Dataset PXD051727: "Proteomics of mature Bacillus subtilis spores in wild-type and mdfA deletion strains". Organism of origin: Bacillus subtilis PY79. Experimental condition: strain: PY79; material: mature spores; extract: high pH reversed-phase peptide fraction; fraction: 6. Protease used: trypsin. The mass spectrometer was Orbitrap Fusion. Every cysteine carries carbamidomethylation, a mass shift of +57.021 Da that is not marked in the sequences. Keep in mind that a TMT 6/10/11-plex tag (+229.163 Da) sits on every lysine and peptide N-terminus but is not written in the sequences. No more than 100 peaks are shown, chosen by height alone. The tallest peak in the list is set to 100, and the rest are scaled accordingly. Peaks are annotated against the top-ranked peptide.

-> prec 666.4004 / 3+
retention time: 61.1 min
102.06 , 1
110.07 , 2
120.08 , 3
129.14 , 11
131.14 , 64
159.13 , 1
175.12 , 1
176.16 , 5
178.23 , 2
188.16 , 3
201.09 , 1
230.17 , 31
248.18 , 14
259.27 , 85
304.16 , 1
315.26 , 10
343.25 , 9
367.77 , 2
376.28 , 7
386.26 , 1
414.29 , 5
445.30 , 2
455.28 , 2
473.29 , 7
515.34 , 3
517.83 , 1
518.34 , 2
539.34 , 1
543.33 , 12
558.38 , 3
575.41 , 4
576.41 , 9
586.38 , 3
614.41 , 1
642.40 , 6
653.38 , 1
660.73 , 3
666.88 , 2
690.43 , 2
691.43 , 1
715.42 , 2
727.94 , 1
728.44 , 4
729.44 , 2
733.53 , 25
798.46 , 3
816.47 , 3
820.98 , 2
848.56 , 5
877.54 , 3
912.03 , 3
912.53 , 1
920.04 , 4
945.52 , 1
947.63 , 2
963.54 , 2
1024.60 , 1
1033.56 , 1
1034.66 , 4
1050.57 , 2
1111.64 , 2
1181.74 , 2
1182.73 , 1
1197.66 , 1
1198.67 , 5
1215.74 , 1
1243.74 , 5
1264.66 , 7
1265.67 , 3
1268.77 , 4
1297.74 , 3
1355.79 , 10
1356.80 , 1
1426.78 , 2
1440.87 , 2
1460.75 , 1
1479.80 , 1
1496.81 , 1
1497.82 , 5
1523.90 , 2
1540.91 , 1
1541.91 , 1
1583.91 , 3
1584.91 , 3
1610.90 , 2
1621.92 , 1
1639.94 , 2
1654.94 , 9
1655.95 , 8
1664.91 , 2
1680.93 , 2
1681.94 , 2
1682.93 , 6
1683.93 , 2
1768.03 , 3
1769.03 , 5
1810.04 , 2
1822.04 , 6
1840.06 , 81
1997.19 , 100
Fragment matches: y1 = 376.28 | y2 = 733.53 | y3 = 848.56 | y4 = 947.63 | y5 = 1034.66 | y5^2 = 517.83 | y7 = 1268.77 | y8 = 1355.79 | y9^2 = 727.94 | y10 = 1583.91 | y11 = 1654.94 | b1 = 343.25 | b2 = 414.29 | b3 = 543.33 | b4 = 642.40 | b6 = 816.47 | b7 = 963.54 | b8 = 1050.57 | b10 = 1264.66 | b11 = 1621.92 | b6-18 = 798.46 | b7-18 = 945.52 | a1 = 315.26 | a3 = 515.34 | a4 = 614.41 | prec-17^3 = 660.73 | prec = 1997.19 | immonium E = 102.06 | immonium F = 120.08 | cleaved tag = 230.17 | reporter ion = 129.14 | reporter ion = 131.14 | b10+i = 1265.67 | y8+i = 1356.80 | y10+i = 1584.91 | y11+i = 1655.95
Possible identities:
#1 IAEVSSFSVDKK, 99%
Chemical formula: C82[13C]12H156N17[15N]3O26; Calculated monoisotopic mass: 1996.1813 Da; Share of listed intensity explained: 52%; From protein: NADH dehydrogenase-like protein YjlD (yjlD, P80861); Observed mass: 1996.179 Da